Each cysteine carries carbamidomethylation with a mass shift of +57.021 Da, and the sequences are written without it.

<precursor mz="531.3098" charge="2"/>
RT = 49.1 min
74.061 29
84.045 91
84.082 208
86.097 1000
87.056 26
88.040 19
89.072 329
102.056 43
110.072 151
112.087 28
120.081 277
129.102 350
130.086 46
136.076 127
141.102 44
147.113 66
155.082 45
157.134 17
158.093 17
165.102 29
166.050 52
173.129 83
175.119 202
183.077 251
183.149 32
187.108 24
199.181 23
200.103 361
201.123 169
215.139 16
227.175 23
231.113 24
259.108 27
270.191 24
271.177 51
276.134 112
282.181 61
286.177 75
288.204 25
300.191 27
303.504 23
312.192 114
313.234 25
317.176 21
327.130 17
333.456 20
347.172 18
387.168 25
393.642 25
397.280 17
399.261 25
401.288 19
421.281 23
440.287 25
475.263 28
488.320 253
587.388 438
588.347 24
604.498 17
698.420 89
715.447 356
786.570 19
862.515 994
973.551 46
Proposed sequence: AQFQVSLIR
Confidence in the match: confident, 99%
Next best: none
PTMs: none
Molecular formula: C48H80N14O13
Backbone bonds with an ion: 7 of 8
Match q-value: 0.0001
Measured neutral mass: 1060.605 Da
Order taken from the database: A1-Q2
Identified fragments: Imm-Q-17 84.045; Imm-L/I 86.097; Imm-R-17 112.087; Imm-F 120.081; y1-17 158.093; internal SL-28 173.129; y1 175.119; b2-17 183.077; internal VS 187.108; internal LI-28 199.181; b2 200.103; internal SL 201.123; internal LI 227.175; y2-18 270.191; y2-17 271.177; internal QF 276.134; internal VSL-18 282.181; y2 288.204; internal VSL 300.191; b3 347.172; y3 401.288; y4 488.320; y5 587.388; y6-17 698.420; y6 715.447; y7 862.515; y8-17 973.551

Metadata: The sample comes from Schistosoma mansoni. Conditions of this sample: material: esophageal fragment; time: adult, 45 days after mouse infection. The peptides result from digestion with trypsin.